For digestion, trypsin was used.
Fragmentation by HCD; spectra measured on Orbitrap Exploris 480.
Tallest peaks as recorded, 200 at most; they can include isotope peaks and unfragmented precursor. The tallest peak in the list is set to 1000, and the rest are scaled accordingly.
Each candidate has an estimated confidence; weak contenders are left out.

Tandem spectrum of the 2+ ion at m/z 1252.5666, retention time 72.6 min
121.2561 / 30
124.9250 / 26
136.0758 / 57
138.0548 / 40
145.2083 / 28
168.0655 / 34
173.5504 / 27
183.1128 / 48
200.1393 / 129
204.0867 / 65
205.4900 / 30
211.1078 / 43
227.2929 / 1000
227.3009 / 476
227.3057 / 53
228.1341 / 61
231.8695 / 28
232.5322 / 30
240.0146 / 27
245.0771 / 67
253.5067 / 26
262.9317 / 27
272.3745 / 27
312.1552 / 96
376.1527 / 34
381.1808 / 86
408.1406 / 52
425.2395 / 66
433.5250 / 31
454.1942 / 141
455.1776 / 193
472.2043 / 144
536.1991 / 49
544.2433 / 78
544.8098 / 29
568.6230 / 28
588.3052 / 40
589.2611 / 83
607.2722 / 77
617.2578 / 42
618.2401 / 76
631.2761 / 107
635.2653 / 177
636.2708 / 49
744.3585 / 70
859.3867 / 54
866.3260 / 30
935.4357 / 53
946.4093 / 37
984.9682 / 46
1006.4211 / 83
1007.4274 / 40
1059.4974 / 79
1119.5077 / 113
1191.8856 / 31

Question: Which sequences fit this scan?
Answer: QVEDYPVDIYYLM[Oxidation]DLSYSM[Oxidation]K, probability 99%

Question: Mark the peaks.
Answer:
imm Y	136.0758
a2	200.1393
b2-NH3	211.1078
b2	228.1341
PVD internal	312.1552
DYP internal	376.1527
y3	381.1808
EDY internal	408.1406
PVDI internal	425.2395
b4-H2O	454.1942
b4-NH3	455.1776
b4	472.2043
y4	544.2433
PVDIY internal	588.3052
a5	607.2722
b5-H2O	617.2578
b5-NH3	618.2401
y5	631.2761
b5	635.2653
b5 isotope	636.2708
y6	744.3585
y7	859.3867
y15++	935.4357
b8	946.4093
y8	1006.4211
y8 isotope	1007.4274
b9	1059.4974
y9	1119.5077

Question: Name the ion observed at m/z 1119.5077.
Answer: m/z: 1119.5077 | Ion: y9 | Description: the last 9 residues (LMDLSYSMK), charge 1+

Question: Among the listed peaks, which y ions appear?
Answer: y3, y4, y5, y6, y7, y8, y9 and y15.

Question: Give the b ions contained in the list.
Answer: b2, b4, b5, b8 and b9.